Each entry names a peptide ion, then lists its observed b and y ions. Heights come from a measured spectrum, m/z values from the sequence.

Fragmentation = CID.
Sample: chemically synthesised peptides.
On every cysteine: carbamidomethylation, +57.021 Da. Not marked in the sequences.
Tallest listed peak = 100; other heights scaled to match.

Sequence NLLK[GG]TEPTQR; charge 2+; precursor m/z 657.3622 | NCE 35
[
228.134, 8.0% b2
303.178, 2.0% y2
341.218, 28.0% b3
404.225, 3.0% y3
487.257, 17.0% y7^2
501.278, 78.0% y4
543.799, 83.0% y8^2
583.356, 28.0% b4
600.341, 40.0% y9^2
630.321, 31.0% y5
684.404, 9.0% b5
731.368, 100.0% y6
813.446, 29.0% b6
910.499, 1.0% b7
973.506, 57.0% y7
1011.547, 2.0% b8
1086.590, 15.0% y8
1139.605, 7.0% b9
]

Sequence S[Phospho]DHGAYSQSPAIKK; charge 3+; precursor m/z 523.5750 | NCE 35
[
275.208, 6.0% y2
278.694, 38.0% y5^2
283.033, 2.0% b2
322.211, 34.0% y6^2
386.240, 7.0% y7^2
388.292, 5.0% y3
399.626, 5.0% b7^2
420.091, 4.0% b3
429.756, 83.0% y8^2
459.329, 13.0% y4
463.656, 2.0% b8^2
477.113, 20.0% b4
507.172, 16.0% b9^2
511.287, 7.0% y9^2
546.806, 5.0% y10^2
548.150, 5.0% b5
555.698, 1.0% b10^2
556.382, 100.0% y5
575.317, 63.0% y11^2
591.217, 2.0% b11^2
643.414, 63.0% y6
647.759, 3.0% b12^2
701.360, 3.0% y13^2
711.213, 9.0% b6
711.806, 4.0% b13^2
771.472, 6.0% y7
798.245, 3.0% b7
858.504, 1.0% y8
926.304, 3.0% b8
1013.336, 3.0% b9
1294.510, 1.0% b12
]

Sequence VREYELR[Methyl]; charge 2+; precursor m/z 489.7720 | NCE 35
[
189.135, 36.0% y1
256.177, 9.0% b2
274.645, 6.0% b4^2
302.219, 75.0% y2
339.166, 1.0% b5^2
385.219, 9.0% b3
395.708, 2.0% b6^2
431.261, 26.0% y3
440.238, 11.0% y6^2
548.283, 8.0% b4
594.325, 27.0% y4
677.325, 100.0% b5
723.367, 53.0% y5
790.409, 54.0% b6
]

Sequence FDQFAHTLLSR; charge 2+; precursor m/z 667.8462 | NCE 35
[
262.151, 10.2% y2
263.103, 10.2% b2
363.716, 5.7% y6^2
373.666, 2.3% b6^2
375.235, 14.8% y3
391.161, 26.1% b3
399.235, 2.3% y7^2
424.190, 1.1% b7^2
472.769, 11.4% y8^2
480.732, 3.4% b8^2
488.319, 23.9% y4
536.799, 52.3% y9^2
538.230, 12.5% b4
580.790, 5.7% b10^2
589.367, 62.5% y5
594.312, 20.5% y10^2
609.267, 13.6% b5
726.426, 100.0% y6
746.326, 23.9% b6
797.463, 79.5% y7
847.373, 12.5% b7
944.531, 52.3% y8
960.457, 15.9% b8
1072.590, 6.8% y9
1073.542, 14.8% b9
1160.573, 5.7% b10
]

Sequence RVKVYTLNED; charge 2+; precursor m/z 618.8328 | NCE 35
[
256.177, 8.0% b2
263.087, 14.0% y2
323.705, 5.0% b5^2
374.229, 2.0% b6^2
377.130, 25.0% y3
384.272, 23.0% b3
430.771, 10.0% b7^2
483.340, 52.0% b4
487.793, 33.0% b8^2
490.214, 13.0% y4
491.248, 3.0% y8^2
552.314, 71.0% b9^2
591.262, 22.0% y5
646.404, 52.0% b5
747.451, 21.0% b6
754.325, 18.0% y6
853.394, 7.0% y7
860.535, 100.0% b7
974.578, 36.0% b8
981.489, 5.0% y8
1080.557, 2.0% y9
]

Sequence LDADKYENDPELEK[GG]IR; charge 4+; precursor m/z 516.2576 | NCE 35
[
175.119, 2.0% y1
229.118, 10.0% b2
288.203, 5.0% y2
330.195, 1.0% y4^2
386.737, 8.0% y5^2
499.785, 62.0% y7^2
507.251, 3.0% y11^3
530.341, 9.0% y3
532.730, 11.0% b9^2
549.949, 2.0% y12^3
557.299, 2.0% y8^2
581.257, 2.0% b10^2
588.292, 7.0% y13^3
592.276, 2.0% b14^3
611.971, 100.0% y14^3
614.320, 2.0% y9^2
645.778, 8.0% b11^2
650.313, 58.0% y15^3
659.383, 11.0% y4
702.320, 3.0% b12^2
760.373, 1.0% y11^2
766.841, 2.0% b13^2
772.468, 4.0% y5
835.383, 1.0% b7
1064.453, 2.0% b9
]

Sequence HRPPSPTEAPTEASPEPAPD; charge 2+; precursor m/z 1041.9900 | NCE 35
[
294.167, 2.8% b2
399.187, 16.7% y4
625.283, 19.4% y6
712.315, 13.9% y7
729.852, 2.8% b14^2
778.379, 5.6% b15^2
783.352, 8.3% y8
842.900, 61.1% b16^2
891.426, 13.9% b17^2
902.448, 22.2% b8
926.945, 100.0% b18^2
973.485, 38.9% b9
975.471, 27.8% b19^2
1110.495, 19.4% y11
1181.532, 11.1% y12
1300.628, 22.2% b12
1371.665, 19.4% b13
1458.697, 22.2% b14
1508.675, 2.8% y15
1684.792, 33.3% b16
1789.813, 25.0% y18
]

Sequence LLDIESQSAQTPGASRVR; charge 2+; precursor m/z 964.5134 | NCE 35
[
342.202, 3.0% b3
565.307, 1.0% y11^2
629.337, 2.0% y12^2
672.853, 29.0% y13^2
737.374, 2.0% y14^2
742.432, 8.0% y7
793.916, 100.0% y15^2
799.420, 2.0% b7
827.923, 3.0% b16^2
843.480, 4.0% y8
851.429, 8.0% y16^2
907.971, 2.0% y17^2
1042.575, 2.0% y10
1085.547, 1.0% b10
1129.607, 2.0% y11
1186.595, 2.0% b11
1654.839, 1.0% b16
1753.908, 4.0% b17
]

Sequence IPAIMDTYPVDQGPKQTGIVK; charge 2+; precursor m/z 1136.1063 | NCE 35
[
395.265, 1.0% b4
416.287, 2.0% y4
517.334, 3.0% y5
526.306, 2.0% b5
528.314, 13.0% y10^2
641.333, 10.0% b6
645.393, 3.0% y6
683.888, 4.0% y13^2
742.380, 4.0% b7
765.420, 2.0% y14^2
815.944, 5.0% y15^2
870.541, 6.0% y8
873.457, 4.0% y16^2
877.943, 7.0% b16^2
905.444, 19.0% b8
927.562, 14.0% y9
928.467, 2.0% b17^2
938.977, 6.0% y17^2
956.977, 1.0% b18^2
995.519, 10.0% y18^2
1002.496, 2.0% b9
1013.519, 13.0% b19^2
1031.038, 11.0% y19^2
1055.621, 29.0% y10
1063.054, 7.0% b20^2
1079.564, 11.0% y20^2
1101.565, 4.0% b10
1170.648, 11.0% y11
1216.592, 29.0% b11
1269.716, 3.0% y12
1344.650, 4.0% b12
1366.769, 100.0% y13
1401.672, 3.0% b13
1498.725, 1.0% b14
1529.832, 16.0% y14
1626.820, 2.0% b15
1630.880, 21.0% y15
1745.907, 11.0% y16
1754.878, 3.0% b16
1855.926, 3.0% b17
1876.947, 9.0% y17
]

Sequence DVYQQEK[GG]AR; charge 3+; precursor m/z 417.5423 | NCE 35
[
215.103, 9.0% b2
373.201, 2.0% y5^2
437.230, 4.0% y6^2
488.294, 1.0% y3
518.762, 100.0% y7^2
568.296, 1.0% y8^2
]

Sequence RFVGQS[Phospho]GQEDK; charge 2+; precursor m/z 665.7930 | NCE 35
[
262.140, 50.0% y2
304.177, 24.0% b2
372.134, 8.0% y6^2
391.182, 12.0% y3
403.245, 53.0% b3
406.676, 1.0% b7^2
436.163, 4.0% y7^2
460.267, 15.0% b4
464.674, 4.0% y8^2
470.705, 4.0% b8^2
514.208, 5.0% y9^2
519.241, 20.0% y4
535.227, 11.0% b9^2
576.262, 100.0% y5
587.742, 17.0% y10^2
588.325, 39.0% b5
592.740, 25.0% b10^2
743.261, 12.0% y6
755.324, 11.0% b6
812.345, 18.0% b7
871.319, 8.0% y7
928.341, 37.0% y8
940.404, 26.0% b8
1027.409, 18.0% y9
1069.446, 38.0% b9
1174.478, 4.0% y10
1184.473, 45.0% b10
]